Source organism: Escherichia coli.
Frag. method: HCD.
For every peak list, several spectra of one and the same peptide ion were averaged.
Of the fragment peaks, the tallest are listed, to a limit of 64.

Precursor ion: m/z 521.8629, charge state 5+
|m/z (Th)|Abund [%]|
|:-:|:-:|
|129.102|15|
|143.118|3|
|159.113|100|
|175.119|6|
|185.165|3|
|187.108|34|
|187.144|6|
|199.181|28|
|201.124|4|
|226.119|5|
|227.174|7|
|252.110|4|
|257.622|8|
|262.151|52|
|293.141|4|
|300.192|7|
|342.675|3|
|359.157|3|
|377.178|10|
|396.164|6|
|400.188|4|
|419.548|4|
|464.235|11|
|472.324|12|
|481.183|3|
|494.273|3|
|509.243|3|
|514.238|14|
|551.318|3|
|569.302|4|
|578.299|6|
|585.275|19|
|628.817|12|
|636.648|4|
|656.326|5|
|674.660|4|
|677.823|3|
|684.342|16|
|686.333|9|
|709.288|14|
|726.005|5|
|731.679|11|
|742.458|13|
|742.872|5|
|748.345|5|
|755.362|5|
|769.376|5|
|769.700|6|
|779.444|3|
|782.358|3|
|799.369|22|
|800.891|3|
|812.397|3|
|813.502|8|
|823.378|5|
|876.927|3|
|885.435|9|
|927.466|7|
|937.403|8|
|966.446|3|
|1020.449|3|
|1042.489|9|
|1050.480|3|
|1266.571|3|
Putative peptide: SVLLGDNHGLDIDTLDKDVAHDSR (prob. 99%)
Modifications: none; Monoisotopic mass: 2604.2780 Da; Share of listed intensity explained: 71%
Peak assignments:
159.113: a2
262.151: y2
187.108: b2
199.181: int LL-CO
799.369: y7
585.275: y5
684.342: y6
514.238: y4
628.817: y11(2+)
464.235: y8(2+)
731.679: y20(3+)
377.178: y3
1042.489: y9
686.333: y12(2+)
885.435: y16(2+)
257.622: y4(2+)
927.466: y8
300.192: b3
227.174: int LL
175.119: y1
769.700: y21(3+)+i
742.872: y13(2+)
769.376: y21(3+)
293.141: y5(2+)
419.548: y11(3+)
252.110: int NH
400.188: y7(2+)
342.675: y6(2+)
876.927: y16-NH3(2+)
359.157: int DKD